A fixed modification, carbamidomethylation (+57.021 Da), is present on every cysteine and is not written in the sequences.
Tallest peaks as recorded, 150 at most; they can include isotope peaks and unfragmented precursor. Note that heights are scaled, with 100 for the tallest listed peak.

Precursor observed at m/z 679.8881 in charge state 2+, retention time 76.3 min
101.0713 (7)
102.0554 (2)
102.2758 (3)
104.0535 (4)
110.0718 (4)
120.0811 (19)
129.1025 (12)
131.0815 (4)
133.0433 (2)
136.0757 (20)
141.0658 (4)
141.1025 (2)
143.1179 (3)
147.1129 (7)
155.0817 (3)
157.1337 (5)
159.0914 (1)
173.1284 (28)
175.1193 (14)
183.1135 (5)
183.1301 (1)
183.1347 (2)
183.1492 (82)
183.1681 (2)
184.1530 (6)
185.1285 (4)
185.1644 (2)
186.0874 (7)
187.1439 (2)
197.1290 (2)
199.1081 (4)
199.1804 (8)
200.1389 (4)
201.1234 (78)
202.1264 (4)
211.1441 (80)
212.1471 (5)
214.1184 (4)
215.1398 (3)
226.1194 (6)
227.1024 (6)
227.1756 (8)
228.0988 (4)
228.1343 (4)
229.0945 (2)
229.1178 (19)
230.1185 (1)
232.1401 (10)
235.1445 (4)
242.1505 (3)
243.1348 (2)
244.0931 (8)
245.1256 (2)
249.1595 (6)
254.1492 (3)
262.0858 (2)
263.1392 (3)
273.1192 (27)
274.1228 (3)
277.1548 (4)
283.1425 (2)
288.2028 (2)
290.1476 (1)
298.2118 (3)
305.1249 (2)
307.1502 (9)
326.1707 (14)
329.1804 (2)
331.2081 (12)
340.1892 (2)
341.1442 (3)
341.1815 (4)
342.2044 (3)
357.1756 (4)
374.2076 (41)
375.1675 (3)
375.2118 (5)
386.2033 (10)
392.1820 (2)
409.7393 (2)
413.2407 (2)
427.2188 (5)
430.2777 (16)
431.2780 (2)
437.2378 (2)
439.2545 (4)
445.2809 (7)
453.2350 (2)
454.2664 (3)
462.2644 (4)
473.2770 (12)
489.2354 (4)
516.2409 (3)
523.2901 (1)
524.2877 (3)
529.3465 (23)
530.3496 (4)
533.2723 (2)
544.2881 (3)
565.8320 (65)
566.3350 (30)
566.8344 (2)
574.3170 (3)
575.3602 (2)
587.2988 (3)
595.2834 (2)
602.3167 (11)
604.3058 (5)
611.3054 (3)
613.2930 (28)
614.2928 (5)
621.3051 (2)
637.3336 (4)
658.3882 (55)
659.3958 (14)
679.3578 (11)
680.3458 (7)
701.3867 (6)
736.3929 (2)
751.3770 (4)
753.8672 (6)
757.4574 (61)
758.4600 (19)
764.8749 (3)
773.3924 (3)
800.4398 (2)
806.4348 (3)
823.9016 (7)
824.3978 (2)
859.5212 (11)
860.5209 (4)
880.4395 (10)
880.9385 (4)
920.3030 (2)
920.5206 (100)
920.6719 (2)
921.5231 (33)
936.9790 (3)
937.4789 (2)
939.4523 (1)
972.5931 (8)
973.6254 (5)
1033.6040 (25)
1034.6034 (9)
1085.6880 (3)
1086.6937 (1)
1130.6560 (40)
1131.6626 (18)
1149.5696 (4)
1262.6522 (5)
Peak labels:
y1+ +R 175.1193
y2+ +G 232.1401
y3+ +V 331.2081
y4+ +V 430.2777
y5+ +V 529.3465
y6+ +E 658.3882
y7+ +V 757.4574
y8+ +Y 920.5206
y9+ +L 1033.6040
y10+ +P 1130.6560
y10++ 565.8320
b2+ +DI 229.1178
b3+ +P 326.1707
b4+ +L 439.2545
b5+ +Y 602.3167
b6+ +V 701.3867
a2+ 201.1234
IP-CO internal 183.1492
IP internal 211.1441
YV-CO internal 235.1445
LY-CO internal 249.1595
YV internal 263.1392
LY internal 277.1548
VVV internal 298.2118
PLY internal 374.2076
YVE internal 392.1820
PLYV internal 473.2770
Imm-E 102.0554
Imm-Y 136.0757
IP-CO internal M+1 184.1530
a2+ M+1 202.1264
IP internal M+1 212.1471
b2+ M+1 230.1185
PLY internal M+1 375.2118
y4+ M+1 431.2780
y5+ M+1 530.3496
y10++ M+1 566.3350
y10++ M+2 566.8344
y6+ M+1 659.3958
y7+ M+1 758.4600
y8+ M+1 921.5231
y9+ M+1 1034.6034
y10+ M+1 1131.6626
Rank 1: DIPLYVEVVVGR
ID confidence: very high
Modifications: none
Calculated mass: 1357.7606 Da
Mass error: +0.8 ppm
Backbone bonds with an ion: 10 of 11
Protein: Vitellogenin (PSYICH_LOCUS4678, A0A9P0GB72)
Residues the ladder does not order: D1-I2

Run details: organism=Psylliodes chrysocephalus. Sample details: material: whole body, adult females (pool of 4). The proteins were cleaved with trypsin. The spectra come from Q Exactive, and fragmentation was by HCD.